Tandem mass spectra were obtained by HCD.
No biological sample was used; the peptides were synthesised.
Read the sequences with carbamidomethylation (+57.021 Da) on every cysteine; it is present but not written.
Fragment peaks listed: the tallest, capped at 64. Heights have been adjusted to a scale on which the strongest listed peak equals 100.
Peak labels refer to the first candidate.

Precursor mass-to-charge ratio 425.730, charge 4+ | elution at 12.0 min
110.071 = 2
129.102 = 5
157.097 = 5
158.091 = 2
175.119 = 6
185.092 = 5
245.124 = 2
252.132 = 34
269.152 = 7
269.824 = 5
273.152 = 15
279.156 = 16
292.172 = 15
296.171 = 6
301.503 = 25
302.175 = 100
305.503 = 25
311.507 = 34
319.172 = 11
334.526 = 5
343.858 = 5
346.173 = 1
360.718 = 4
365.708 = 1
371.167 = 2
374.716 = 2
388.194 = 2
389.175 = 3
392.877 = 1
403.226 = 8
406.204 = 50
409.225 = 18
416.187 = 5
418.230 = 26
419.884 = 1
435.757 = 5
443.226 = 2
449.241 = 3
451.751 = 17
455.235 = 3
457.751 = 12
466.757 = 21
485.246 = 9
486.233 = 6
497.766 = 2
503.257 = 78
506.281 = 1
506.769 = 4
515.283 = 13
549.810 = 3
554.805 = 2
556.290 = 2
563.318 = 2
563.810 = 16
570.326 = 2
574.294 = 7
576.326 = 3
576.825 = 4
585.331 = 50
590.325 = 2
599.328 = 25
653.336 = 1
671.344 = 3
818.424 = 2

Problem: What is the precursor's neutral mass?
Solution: The neutral mass is 1698.891 Da, from (m/z − 1.00728) × 4.

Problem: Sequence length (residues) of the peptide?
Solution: Length: 17 residues.

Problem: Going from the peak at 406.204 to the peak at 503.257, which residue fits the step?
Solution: The gap comes to 97.053. The residue that fits is proline (P), residue mass 97.053.

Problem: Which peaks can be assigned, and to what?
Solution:
175.12,y1
319.17,y3
406.20,y4
503.26,y5
252.13,y5++
574.29,y6
671.34,y7
185.09,b2
374.72,b7++
418.23,b8++
279.16,b8+++
466.76,b9++
311.51,b9+++
515.28,b10++
343.86,b10+++
563.81,b11++
599.33,b12++
158.09,y1-NH3
245.12,y2-NH3
388.19,y4-H2O
389.18,y4-NH3
485.25,y5-H2O
486.23,y5-NH3
653.34,y7-H2O
365.71,b7-H2O++
818.42,b8-NH3
409.23,b8-H2O++
457.75,b9-H2O++
506.28,b10-H2O++
506.77,b10-NH3++
554.81,b11-H2O++
590.33,b12-H2O++
157.10,a2

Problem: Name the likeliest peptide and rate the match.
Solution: PSPRPRGSPPPAPSGSR (high, 99%)

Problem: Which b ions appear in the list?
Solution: b2, b7, b8, b9, b10, b11 and b12.

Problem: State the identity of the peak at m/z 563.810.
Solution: The identity of the m/z 563.810 peak is b11++: the first 11 residues (PSPRPRGSPPP), charge 2+.

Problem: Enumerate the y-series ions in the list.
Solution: y1, y3, y4, y5, y6 and y7.